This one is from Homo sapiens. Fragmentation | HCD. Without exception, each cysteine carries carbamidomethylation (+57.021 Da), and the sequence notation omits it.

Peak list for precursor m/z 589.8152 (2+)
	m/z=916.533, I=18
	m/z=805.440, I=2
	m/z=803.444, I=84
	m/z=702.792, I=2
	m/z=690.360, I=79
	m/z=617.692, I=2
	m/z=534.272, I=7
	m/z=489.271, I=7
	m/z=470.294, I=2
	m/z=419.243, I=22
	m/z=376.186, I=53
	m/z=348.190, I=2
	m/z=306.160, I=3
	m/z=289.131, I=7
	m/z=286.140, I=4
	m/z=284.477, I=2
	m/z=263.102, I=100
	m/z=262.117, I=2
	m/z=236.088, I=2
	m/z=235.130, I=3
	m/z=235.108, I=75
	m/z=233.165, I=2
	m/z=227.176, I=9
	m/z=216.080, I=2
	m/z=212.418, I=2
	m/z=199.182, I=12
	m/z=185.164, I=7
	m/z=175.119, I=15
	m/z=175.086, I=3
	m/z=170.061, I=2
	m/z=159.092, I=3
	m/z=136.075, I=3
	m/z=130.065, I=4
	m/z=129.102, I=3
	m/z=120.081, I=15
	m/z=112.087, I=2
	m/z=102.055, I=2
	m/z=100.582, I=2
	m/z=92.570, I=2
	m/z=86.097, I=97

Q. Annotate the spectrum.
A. 175.119 y(1), 306.160 y(2), 419.243 y(3), 534.272 y(4), 690.360 y(6), 803.444 y(7), 916.533 y(8), 263.102 b(2), 376.186 b(3), 489.271 b(4), 289.131 y(2)-NH3, 235.108 a(2), 348.190 a(3), 199.182 internal IL-CO, 227.176 internal IL, 286.140 internal GDL, 86.097 Imm-L/I, 112.087 Imm-R-NH3, 120.081 Imm-F

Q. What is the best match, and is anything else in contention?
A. DFILVGDLMR
Estimated confidence: almost certain

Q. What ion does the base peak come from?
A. m/z 263.102 represents b(2), namely the first 2 residues (DF), charge 1+.

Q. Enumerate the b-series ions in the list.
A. b2, b3 and b4.